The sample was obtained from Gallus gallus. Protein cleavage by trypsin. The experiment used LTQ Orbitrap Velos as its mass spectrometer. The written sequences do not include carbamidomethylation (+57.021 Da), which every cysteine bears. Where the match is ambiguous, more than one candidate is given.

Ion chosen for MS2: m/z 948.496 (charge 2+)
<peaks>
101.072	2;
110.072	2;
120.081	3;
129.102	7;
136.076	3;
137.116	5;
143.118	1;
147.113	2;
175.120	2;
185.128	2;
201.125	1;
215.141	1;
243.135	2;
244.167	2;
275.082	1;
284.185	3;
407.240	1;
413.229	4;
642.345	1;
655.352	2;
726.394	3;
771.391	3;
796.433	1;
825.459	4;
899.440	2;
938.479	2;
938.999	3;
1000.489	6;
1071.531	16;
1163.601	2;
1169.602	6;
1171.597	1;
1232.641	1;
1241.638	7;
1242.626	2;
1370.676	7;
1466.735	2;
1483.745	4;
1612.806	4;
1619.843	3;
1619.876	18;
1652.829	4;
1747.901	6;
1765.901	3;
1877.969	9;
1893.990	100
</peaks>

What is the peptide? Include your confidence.
FK(+8.01)ELEAVATQEASEVAR(+10.01)
Confidence in the match: 99%

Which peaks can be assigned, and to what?
185.128 is y1+, 642.345 is y6+, 771.391 is y7+, 899.440 is y8+, 1000.489 is y9+, 1071.531 is y10+, 1241.638 is y12+, 1370.676 is y13+, 1483.745 is y14+, 1612.806 is y15+, 284.185 is b2+, 413.229 is b3+, 655.352 is b5+, 726.394 is b6+, 825.459 is b7+, 1466.735 is y14-NH3+, 101.072 is immonium Q, 120.081 is immonium F

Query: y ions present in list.
y1, y6, y7, y8, y9, y10, y12, y13, y14 and y15.

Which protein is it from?
Nuclear mitotic apparatus protein (NUMA, D8MIU8), residues 904 to 920.

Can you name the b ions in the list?
b2, b3, b5, b6 and b7.

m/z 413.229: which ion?
mz=413.229; ion=b3+; description=the first 3 residues (FKE), charge 1+